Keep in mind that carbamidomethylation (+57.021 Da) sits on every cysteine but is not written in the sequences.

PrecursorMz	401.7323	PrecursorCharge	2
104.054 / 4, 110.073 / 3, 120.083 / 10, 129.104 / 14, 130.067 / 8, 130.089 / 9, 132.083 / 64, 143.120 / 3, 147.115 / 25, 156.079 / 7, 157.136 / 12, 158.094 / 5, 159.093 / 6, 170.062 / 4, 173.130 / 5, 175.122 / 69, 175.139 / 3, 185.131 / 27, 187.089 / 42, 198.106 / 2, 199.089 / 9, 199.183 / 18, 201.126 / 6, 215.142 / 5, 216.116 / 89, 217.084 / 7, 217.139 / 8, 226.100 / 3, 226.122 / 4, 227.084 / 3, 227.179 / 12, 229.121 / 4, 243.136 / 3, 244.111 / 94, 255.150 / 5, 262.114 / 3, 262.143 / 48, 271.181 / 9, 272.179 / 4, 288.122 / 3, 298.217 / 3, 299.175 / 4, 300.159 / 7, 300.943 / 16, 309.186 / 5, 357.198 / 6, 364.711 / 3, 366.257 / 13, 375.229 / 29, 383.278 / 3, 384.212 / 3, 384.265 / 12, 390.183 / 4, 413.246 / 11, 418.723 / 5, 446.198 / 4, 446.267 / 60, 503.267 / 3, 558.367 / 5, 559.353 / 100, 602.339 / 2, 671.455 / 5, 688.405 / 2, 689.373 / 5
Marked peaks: {"147.115": "y1", "262.143": "y2", "375.229": "y3", "446.267": "y4", "559.353": "y5", "244.111": "b2", "357.198": "b3", "129.104": "y1-18", "130.089": "y1-17", "364.711": "y6-17^2+", "226.100": "b2-18", "216.116": "a2", "157.136": "internal-LA-28", "185.131": "internal-LA", "201.126": "internal-LD-28", "229.121": "internal-LD", "298.217": "internal-LAL", "300.159": "internal-ALD", "413.246": "internal-LALD", "159.093": "imm. W"}
ID: GWLALDK
How sure: 98%
Modifications: none; Elemental formula: C38H59N9O10; Calculated monoisotopic mass: 801.4385 Da; Precursor mass error: +14.4 ppm; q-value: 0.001; From protein: Protein DltD (dltD, A0AAW8RDK0); Protein positions: 377-383; Species: Carnobacterium divergens; Observed mass: 801.450 Da

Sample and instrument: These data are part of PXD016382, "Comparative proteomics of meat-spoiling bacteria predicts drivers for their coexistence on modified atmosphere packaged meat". Sample details: material: bacterial cells; medium: meat simulation medium; time: exponential growth phase. Digest: trypsin. These are HCD spectra acquired on Q Exactive HF-X.